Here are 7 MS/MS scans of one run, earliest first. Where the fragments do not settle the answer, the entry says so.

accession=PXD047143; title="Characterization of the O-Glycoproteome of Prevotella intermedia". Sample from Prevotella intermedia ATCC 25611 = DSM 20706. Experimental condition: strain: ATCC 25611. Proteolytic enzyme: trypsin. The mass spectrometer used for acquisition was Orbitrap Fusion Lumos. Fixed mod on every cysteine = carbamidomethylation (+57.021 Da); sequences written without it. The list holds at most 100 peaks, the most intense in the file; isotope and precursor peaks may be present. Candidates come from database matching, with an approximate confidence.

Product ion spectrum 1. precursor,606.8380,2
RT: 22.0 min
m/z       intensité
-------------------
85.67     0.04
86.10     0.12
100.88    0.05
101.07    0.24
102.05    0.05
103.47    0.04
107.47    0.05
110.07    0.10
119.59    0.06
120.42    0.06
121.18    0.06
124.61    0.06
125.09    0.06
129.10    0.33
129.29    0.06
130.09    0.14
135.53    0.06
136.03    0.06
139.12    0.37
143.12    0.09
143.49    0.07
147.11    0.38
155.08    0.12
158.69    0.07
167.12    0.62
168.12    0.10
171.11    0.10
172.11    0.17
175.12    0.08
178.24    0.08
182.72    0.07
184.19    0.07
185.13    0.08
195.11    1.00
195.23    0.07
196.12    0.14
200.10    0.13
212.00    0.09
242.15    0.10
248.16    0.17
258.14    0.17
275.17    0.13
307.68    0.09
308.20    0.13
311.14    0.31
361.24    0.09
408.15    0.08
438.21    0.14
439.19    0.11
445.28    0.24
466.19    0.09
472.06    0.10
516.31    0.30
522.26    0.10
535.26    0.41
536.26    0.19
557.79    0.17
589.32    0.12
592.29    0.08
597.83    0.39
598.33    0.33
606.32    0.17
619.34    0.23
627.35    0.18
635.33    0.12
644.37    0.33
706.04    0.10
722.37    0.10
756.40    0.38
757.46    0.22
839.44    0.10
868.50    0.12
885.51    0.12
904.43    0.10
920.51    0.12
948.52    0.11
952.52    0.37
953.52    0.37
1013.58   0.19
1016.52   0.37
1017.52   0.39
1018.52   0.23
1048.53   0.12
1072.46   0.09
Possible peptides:
* QAQQIQAGIQK - very strong
Fragment annotation:
  86.10 imm L/I
  101.07 a1+
  129.10 y1-H2O+
  130.09 y1-NH3+
  147.11 y1+
  172.11 a2+
  200.10 b2+
  242.15 internal-AGI
  258.14 y2-NH3+
  275.17 y2+
  311.14 b3-NH3+
  438.21 b4-H2O+
  439.19 b4-NH3+
  445.28 y4+
  516.31 y5+
  597.83 parent-H2O++
  598.33 parent-H2O++ iso1
  627.35 y6-NH3+
  644.37 y6+
  757.46 y7+
  868.50 y8-NH3+
  885.51 y8+
  1013.58 y9+

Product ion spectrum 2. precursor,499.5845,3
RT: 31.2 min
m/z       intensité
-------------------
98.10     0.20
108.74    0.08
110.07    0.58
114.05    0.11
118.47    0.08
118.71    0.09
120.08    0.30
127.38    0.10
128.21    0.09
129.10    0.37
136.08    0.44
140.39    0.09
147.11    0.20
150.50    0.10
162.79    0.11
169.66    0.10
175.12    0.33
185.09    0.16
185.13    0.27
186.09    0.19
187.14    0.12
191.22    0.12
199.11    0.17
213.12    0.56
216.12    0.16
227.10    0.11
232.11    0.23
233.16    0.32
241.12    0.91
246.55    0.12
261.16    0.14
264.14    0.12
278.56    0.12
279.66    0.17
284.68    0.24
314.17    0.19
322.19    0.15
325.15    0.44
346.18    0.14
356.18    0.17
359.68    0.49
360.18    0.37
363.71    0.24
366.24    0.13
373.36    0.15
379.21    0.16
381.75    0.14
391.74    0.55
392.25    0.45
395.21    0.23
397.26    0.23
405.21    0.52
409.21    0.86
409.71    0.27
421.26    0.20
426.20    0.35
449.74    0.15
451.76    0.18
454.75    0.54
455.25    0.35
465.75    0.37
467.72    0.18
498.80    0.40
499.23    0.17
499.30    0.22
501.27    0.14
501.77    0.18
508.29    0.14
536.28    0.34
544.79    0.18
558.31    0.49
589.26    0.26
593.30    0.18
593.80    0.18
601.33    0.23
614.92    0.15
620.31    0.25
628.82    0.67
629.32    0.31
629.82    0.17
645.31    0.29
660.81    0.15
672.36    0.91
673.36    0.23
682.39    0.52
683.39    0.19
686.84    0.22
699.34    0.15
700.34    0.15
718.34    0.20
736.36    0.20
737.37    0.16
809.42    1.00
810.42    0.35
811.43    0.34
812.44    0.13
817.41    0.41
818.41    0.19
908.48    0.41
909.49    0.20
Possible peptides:
* (+26)-VDANYVHNHVFR - moderate
Fragment annotation:
  98.10 a1+
  110.07 imm H
  120.08 imm F
  136.08 imm Y
  175.12 y1+
  186.09 internal-AN
  213.12 a2+
  241.12 b2+
  279.66 y4++
  322.19 y2+
  405.21 y6++
  421.26 y3+
  426.20 b4+
  454.75 y7++
  455.25 y7++ iso1
  536.28 y8++
  558.31 y4+
  589.26 b5+
  593.30 y9++
  593.80 y9++ iso1
  620.31 y10-NH3++
  628.82 y10++
  629.32 y10++ iso1
  629.82 y10++ iso2
  672.36 y5+
  809.42 y6+
  810.42 y6+ iso1
  811.43 y6+ iso2
  812.44 y6+ iso3
  908.48 y7+
  909.49 y7+ iso1

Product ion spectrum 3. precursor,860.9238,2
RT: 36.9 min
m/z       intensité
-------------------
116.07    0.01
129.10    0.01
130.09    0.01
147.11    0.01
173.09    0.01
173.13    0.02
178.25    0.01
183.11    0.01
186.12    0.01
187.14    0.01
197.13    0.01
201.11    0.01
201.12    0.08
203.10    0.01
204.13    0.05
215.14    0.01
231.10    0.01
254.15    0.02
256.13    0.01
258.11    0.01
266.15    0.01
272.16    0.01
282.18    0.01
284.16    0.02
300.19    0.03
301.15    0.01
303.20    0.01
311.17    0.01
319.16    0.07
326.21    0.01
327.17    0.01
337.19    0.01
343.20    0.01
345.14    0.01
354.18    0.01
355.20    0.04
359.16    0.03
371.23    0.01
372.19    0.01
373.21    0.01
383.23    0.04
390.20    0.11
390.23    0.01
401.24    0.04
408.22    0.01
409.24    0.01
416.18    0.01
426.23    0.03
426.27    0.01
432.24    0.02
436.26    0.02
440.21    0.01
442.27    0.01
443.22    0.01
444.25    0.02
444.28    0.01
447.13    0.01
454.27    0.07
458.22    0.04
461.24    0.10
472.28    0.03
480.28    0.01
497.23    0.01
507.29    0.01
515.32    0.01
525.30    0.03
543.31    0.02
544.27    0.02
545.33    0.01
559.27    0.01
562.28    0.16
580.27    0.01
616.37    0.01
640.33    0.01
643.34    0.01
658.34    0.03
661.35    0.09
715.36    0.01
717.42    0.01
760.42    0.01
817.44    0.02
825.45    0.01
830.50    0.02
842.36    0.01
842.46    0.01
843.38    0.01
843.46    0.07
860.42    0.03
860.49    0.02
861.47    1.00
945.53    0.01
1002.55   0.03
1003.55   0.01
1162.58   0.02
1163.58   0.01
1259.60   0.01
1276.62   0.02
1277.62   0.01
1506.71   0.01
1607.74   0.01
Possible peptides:
* ITSE(me)NCGDLTAIEGVK - very weak
Fragment annotation:
  129.10 y1-H2O+
  130.09 y1-NH3+
  147.11 y1+
  187.14 a2+
  197.13 b2-H2O+
  215.14 b2+
  284.16 b3-H2O+
  303.20 y3+
  432.24 y4+
  545.33 y5+
  559.27 b5+
  616.37 y6+
  717.42 y7+
  830.50 y8+
  945.53 y9+
  1002.55 y10+
  1003.55 y10+ iso1
  1162.58 y11+
  1163.58 y11+ iso1
  1259.60 y12-NH3+
  1276.62 y12+
  1277.62 y12+ iso1
  1506.71 y14+
  1607.74 y15+

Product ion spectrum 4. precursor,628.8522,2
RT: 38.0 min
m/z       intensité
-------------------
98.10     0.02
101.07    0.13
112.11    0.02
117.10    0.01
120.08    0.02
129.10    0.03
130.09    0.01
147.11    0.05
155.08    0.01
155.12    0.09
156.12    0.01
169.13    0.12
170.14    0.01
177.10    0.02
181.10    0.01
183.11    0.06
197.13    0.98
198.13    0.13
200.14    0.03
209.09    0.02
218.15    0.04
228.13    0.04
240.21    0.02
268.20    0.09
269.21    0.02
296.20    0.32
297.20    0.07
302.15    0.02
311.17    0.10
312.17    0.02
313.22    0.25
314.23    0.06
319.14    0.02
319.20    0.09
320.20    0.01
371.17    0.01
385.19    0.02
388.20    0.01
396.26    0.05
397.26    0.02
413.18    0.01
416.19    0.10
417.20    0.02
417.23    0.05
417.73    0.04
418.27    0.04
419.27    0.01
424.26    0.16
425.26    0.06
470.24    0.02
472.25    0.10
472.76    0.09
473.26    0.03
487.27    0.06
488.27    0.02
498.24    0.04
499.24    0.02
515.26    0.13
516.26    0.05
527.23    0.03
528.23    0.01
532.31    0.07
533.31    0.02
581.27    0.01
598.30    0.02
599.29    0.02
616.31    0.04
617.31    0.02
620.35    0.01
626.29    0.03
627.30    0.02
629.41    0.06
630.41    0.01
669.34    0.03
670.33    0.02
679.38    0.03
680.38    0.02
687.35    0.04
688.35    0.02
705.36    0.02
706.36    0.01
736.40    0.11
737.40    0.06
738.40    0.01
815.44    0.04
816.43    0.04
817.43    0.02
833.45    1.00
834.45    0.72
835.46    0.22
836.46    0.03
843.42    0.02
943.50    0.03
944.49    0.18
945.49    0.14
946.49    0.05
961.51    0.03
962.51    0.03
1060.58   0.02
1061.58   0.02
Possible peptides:
* (+26)-LGVQPGFNVTAK - strong
Fragment annotation:
  101.07 imm Q
  112.11 a1+
  120.08 imm F
  129.10 y1-H2O+
  130.09 y1-NH3+
  147.11 y1+
  155.08 internal-PG
  169.13 a2+
  170.14 a2+ iso1
  197.13 b2+
  198.13 b2+ iso1
  200.14 y2-H2O+
  218.15 y2+
  228.13 internal-VQ
  268.20 a3+
  269.21 a3+ iso1
  296.20 b3+
  297.20 b3+ iso1
  302.15 internal-PGF
  319.14 internal-GFN
  319.20 y3+
  320.20 y3+ iso1
  396.26 a4+
  397.26 a4+ iso1
  416.19 internal-PGFN
  417.20 internal-PGFN iso1
  417.23 y8++
  417.73 y8++ iso1
  418.27 y4+
  419.27 y4+ iso1
  424.26 b4+
  425.26 b4+ iso1
  472.25 y9-H2O++
  472.76 y9-H2O++ iso1
  473.26 y9-H2O++ iso2
  515.26 internal-PGFNV
  516.26 internal-PGFNV iso1
  532.31 y5+
  533.31 y5+ iso1
  616.31 internal-PGFNVT
  617.31 internal-PGFNVT iso1
  620.35 parent-NH3++
  679.38 y6+
  680.38 y6+ iso1
  736.40 y7+
  737.40 y7+ iso1
  738.40 y7+ iso2
  815.44 y8-H2O+
  833.45 y8+
  834.45 y8+ iso1
  835.46 y8+ iso2
  836.46 y8+ iso3
  943.50 y9-H2O+
  944.49 y9-NH3+
  945.49 y9-NH3+ iso1
  946.49 y9-NH3+ iso2
  961.51 y9+
  962.51 y9+ iso1
  1060.58 y10+
  1061.58 y10+ iso1

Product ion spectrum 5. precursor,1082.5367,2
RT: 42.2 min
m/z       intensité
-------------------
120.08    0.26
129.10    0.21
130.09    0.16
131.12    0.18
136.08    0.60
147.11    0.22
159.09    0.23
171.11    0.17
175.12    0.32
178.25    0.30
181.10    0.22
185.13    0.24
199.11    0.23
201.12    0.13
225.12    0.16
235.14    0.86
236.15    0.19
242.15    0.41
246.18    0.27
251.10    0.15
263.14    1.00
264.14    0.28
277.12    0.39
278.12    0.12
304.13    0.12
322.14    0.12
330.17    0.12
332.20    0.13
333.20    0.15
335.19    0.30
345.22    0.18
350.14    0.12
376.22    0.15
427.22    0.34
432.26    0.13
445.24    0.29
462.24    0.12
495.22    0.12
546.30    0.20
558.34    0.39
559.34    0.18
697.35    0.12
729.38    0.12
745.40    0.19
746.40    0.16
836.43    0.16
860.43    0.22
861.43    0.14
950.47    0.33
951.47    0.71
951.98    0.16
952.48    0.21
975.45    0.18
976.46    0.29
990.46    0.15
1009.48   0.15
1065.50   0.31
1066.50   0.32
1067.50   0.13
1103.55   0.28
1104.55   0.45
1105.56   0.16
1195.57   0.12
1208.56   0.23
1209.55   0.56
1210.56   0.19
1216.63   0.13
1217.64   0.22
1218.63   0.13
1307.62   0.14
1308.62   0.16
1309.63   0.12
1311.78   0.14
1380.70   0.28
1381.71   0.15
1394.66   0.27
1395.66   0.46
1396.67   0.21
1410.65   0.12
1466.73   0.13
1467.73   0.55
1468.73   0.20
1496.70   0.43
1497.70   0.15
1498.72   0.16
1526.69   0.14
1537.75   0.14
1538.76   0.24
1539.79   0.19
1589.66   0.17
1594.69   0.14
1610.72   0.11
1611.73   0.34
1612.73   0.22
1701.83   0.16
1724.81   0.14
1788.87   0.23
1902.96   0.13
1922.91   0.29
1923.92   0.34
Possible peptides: not identified

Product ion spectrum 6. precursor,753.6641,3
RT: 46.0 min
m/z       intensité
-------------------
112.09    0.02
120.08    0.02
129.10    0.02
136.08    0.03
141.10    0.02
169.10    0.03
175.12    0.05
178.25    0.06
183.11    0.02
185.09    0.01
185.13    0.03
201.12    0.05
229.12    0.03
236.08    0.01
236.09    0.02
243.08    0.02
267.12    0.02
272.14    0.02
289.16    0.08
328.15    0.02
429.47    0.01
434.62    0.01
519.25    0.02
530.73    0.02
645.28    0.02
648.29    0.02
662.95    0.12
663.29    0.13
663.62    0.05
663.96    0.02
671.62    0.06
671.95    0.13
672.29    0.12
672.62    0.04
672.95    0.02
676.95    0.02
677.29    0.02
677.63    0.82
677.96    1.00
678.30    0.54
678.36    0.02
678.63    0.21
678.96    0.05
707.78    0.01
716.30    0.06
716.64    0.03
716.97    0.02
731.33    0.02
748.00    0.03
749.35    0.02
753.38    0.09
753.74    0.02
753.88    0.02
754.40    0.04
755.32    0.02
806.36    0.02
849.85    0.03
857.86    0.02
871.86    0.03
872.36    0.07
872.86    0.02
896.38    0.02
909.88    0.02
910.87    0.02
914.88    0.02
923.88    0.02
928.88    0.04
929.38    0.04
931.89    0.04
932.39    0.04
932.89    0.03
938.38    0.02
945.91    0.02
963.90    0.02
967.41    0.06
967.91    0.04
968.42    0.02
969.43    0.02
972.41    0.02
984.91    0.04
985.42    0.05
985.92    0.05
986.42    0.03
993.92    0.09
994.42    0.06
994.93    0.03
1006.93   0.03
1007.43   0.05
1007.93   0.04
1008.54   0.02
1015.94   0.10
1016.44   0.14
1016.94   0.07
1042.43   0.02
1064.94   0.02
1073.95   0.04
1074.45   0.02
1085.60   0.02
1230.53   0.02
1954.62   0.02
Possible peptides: none found

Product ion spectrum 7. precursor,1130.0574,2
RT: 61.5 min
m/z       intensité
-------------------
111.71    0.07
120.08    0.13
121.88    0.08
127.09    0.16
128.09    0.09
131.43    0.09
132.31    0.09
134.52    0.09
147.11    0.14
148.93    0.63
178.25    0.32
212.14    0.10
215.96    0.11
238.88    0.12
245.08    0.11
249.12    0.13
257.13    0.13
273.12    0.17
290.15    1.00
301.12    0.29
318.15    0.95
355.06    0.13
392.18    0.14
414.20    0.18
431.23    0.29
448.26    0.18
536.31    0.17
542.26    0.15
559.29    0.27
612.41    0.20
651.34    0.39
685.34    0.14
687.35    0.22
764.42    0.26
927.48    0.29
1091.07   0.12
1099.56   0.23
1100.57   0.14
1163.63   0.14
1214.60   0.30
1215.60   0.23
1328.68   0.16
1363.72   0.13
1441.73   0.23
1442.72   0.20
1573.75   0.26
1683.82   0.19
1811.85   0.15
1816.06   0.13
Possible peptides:
* (+26)-QYLQQMNIDTAYIDEFIK - moderate
Fragment annotation:
  120.08 imm F
  127.09 a1+
  147.11 y1+
  245.08 internal-DE
  257.13 internal-QQ
  290.15 a2+
  301.12 b2-NH3+
  318.15 b2+
  392.18 internal-YID
  414.20 b3-NH3+
  431.23 b3+
  536.31 y4+
  542.26 b4-NH3+
  559.29 b4+
  651.34 y5+
  687.35 b5+
  764.42 y6+
  927.48 y7+
  1099.56 y9+
  1100.57 y9+ iso1
  1214.60 y10+
  1215.60 y10+ iso1
  1441.73 y12+
  1442.72 y12+ iso1
  1811.85 y15-NH3+